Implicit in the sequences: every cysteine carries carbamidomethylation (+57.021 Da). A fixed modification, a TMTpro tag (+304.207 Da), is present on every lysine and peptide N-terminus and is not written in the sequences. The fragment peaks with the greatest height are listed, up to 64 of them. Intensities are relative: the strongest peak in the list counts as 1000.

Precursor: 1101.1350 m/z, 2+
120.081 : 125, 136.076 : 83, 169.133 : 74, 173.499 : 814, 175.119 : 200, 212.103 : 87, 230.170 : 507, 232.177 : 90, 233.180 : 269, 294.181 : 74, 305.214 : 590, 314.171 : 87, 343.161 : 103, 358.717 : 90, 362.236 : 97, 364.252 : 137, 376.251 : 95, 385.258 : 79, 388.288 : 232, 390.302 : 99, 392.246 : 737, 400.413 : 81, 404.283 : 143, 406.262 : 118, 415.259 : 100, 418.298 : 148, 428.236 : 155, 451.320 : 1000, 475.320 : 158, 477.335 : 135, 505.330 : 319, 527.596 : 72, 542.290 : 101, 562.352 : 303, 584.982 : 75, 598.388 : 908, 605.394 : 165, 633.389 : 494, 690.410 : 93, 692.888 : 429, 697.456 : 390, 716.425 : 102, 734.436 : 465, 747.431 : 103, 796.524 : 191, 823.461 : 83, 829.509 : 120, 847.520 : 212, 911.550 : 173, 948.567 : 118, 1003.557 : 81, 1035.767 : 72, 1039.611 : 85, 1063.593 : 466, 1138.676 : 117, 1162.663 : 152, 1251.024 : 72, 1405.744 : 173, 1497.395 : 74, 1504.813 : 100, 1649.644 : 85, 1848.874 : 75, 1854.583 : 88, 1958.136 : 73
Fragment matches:
451.32 y1
598.39 y2
697.46 y3
796.52 y4
911.55 y5
1039.61 y6
1138.68 y7
392.25 b1
505.33 b2
562.35 b3
633.39 b4
734.44 b5
847.52 b6
948.57 b7
1063.59 b8
1162.66 b9
1405.74 b11
1504.81 b12
716.43 b5-H2O
829.51 b6-H2O
364.25 a1
477.34 a2
605.39 a4
314.17 DVV internal
343.16 DVQ internal
120.08 immonium F
305.21 cleaved tag
Proposed peptides:
- SIGATLTDVQDVVFK (confidence 99%)
Theoretical neutral mass: 2200.2600 Da
Explained intensity: 60%
Backbone bonds with an ion: 14 of 14
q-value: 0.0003
Neutral mass: 2200.255 Da
Order taken from the database: none

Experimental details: Species sampled: Rattus norvegicus. Conditions of this sample: material: whole brain. The digest was prepared with trypsin. Instrument used: Orbitrap Fusion. Fragmentation used: HCD.